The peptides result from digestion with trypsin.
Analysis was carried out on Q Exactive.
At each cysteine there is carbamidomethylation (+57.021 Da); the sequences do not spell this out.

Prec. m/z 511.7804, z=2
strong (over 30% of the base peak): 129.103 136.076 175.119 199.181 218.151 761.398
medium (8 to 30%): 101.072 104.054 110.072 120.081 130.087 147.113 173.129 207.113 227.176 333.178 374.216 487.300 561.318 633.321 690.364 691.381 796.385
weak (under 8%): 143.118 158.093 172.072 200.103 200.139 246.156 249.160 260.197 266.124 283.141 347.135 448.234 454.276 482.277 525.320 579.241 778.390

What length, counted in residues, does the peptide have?
10 amino acid residues.

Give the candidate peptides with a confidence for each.
ILYGGSVN(deam)AK (99%)

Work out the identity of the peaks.
129.10 -> y1-H2O, 130.09 -> y1-NH3, 136.08 -> imm(Y), 147.11 -> y1, 199.18 -> a2, 200.14 -> y2-H2O, 218.15 -> y2, 227.18 -> b2, 333.18 -> y3, 633.32 -> y7, 796.39 -> y8

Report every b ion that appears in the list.
b2.

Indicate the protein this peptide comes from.
Triosephosphate isomerase (tpi-1, Q7S2Z9), residues 206 to 215.

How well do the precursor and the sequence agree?
The calculated m/z equals 511.7795; accordingly, the error equals +1.8 ppm.

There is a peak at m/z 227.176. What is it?
The ion b2 gives the peak at m/z 227.176; it corresponds to the first 2 residues (IL), charge 1+.